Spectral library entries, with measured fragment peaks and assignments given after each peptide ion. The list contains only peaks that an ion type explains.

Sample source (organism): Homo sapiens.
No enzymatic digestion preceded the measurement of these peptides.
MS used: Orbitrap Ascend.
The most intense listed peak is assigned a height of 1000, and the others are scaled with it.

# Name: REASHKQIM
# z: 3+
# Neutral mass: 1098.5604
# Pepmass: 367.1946
      m/z      相対強度        帰属
=============================
  110.071       406 immonium H
  150.059       249        y1
  286.152       139        b2
  357.189       122        b3
  444.221       181        b4
  581.281       290        b5
  691.368        96    b6-H2O
  709.373       700        b6
  819.424       477    b7-H2O
  837.432      1000        b7
//
Confidence: firm, 99%

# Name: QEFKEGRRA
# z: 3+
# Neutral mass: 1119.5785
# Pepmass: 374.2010
      m/z      相対強度        帰属
=============================
  120.081       243 immonium F
  240.097        95    b2-H2O
  350.199       139  y6-NH3^2
  442.253        78    y4-NH3
  459.279       629        y4
  571.295       138    y5-NH3
  588.321       297        y5
  716.416       478        y6
  846.459       166    y7-NH3
  863.485      1000        y7
  992.528       200        y8
//
Confidence: firm, 99%

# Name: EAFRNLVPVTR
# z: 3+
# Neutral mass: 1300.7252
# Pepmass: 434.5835
      m/z      相対強度        帰属
=============================
  120.081        67 immonium F
  169.134        42 internal-VP-CO
  175.119        81        y1
  197.128        20 internal-VP
  201.123        49 internal-VT
  236.648       124      y4^2
  259.141        53    y2-NH3
  276.166        50        y2
  298.177        17 internal-PVT
  375.234        53        y3
  454.277        25    y4-H2O
  455.260        55    y4-NH3
  472.288      1000        y4
  486.247        48    b4-H2O
  504.258        17        b4
  571.354        18        y5
  600.289       404    b5-H2O
  618.301        99        b5
  703.388       331        a6
  713.373       187    b6-H2O
  731.384       324        b6
  802.458        41        a7
  830.452        33        b7
 1101.649        45        y9
//
Confidence: firm, 99%